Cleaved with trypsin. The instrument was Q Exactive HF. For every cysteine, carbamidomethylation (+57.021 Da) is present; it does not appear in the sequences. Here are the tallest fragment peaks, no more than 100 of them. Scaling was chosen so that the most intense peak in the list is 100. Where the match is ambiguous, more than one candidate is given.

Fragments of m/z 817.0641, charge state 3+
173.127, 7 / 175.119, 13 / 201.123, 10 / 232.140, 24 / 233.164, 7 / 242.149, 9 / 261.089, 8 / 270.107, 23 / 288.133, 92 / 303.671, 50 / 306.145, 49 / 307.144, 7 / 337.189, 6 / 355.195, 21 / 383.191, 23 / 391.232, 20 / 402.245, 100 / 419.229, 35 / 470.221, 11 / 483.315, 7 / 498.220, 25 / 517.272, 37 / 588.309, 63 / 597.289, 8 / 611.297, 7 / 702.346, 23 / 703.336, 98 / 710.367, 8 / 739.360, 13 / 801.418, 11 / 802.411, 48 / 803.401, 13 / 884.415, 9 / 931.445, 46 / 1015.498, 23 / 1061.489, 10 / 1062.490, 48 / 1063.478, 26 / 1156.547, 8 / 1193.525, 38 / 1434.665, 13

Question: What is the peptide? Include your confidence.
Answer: GTFIVDPDGIIQMMEVN[+0.9840]ADGIGR (0.99)

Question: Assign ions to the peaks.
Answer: {"y4": 402.245, "y7": 703.336, "b3-H2O": 288.133, "y6": 588.309, "b3": 306.145, "y8": 802.411, "y10": 1062.490, "y9": 931.445, "y11": 1193.525, "y5": 517.272, "b4": 419.229, "y2": 232.140, "int. PDG": 270.107, "int. PDGI": 383.191, "b10": 1015.498, "a4": 391.232, "y13": 1434.665, "y1": 175.119, "b9-H2O": 884.415, "int. IQ": 242.149, "int. ME": 261.089}